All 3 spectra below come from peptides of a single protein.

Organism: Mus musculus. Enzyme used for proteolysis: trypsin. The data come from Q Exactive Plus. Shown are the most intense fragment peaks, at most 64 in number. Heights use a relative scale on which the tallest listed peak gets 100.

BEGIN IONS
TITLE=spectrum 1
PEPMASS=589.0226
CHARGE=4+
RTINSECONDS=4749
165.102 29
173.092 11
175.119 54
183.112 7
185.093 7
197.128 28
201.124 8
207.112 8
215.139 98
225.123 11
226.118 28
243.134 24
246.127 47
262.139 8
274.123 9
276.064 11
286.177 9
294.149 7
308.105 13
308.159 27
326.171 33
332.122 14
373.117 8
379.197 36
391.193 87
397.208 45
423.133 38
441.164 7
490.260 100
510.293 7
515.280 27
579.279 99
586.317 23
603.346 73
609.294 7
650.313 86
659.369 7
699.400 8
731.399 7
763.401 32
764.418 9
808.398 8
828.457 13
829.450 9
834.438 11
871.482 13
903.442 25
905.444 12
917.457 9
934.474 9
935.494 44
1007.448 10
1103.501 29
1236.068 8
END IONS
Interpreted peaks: y1 = 175.119; y3 = 391.193; y4 = 490.260; y5 = 603.346; y6 = 731.399; y7 = 828.457; y9 = 1103.501; y15^2 = 917.457; b2 = 308.105; b3 = 423.133; y5-NH3 = 586.317; internal-C(+57.02)DP = 373.117
Putative peptide: FC(+57.02)DPGKEYRPC(+57.02)DPQLVSER, firm, 99%
Likely co-fragmented peptide: EITALAPSTM(+15.99)K, charge 2, m/z 589.31; its peaks: b2 = 243.134; y2 = 294.149; y5 = 579.279; y6 = 650.313; y7 = 763.401; y8 = 834.438

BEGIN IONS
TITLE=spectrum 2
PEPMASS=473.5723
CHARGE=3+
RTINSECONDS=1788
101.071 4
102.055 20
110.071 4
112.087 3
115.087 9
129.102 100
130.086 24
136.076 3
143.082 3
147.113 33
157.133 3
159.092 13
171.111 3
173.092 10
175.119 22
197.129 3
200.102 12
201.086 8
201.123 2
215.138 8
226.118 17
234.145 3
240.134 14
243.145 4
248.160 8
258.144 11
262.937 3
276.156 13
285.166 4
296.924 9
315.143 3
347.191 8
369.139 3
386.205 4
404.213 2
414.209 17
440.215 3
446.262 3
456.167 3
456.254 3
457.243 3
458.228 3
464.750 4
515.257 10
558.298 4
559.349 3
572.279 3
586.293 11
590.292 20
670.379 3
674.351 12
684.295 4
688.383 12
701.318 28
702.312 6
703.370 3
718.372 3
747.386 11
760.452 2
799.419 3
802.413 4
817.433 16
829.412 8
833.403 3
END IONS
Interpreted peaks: y1 = 147.113; y2 = 276.156; y3 = 404.213; y4 = 590.292; b2 = 285.166; b3 = 414.209; b4 = 515.257; b5 = 586.293; b6 = 701.318; b7 = 829.412; b9^2 = 572.279; y1-H2O = 129.102; y1-NH3 = 130.086; y2-H2O = 258.144; y3-H2O = 386.205; b6-NH3 = 684.295; a5 = 558.298; imm Q = 101.071; imm E = 102.055; imm R-NH3 = 112.087; imm W = 159.092
Putative peptide: RQETADKWQEK, firm, 99%

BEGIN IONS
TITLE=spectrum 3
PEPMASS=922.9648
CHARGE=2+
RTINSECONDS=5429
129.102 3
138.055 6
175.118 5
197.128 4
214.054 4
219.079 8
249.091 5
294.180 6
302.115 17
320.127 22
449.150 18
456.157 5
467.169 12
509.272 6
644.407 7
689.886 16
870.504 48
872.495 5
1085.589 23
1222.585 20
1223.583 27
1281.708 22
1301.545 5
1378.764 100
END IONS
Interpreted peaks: y1 = 175.118; y6 = 644.407; y8 = 870.504; y10 = 1085.589; y12 = 1281.708; y13 = 1378.764; y13^2 = 689.886; b2 = 219.079; b3 = 320.127; b3-H2O = 302.115; b4-H2O = 449.150; internal-PV = 197.128; internal-M(+15.99)T = 249.091; internal-PPV = 294.180; internal-PPVSQ = 509.272
Putative peptide: AM(+15.99)TM(+15.99)PPVSQPEGSIVLR, firm, 99%

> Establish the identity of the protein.
Spectrin beta chain (Sptbn2, Q68FG2).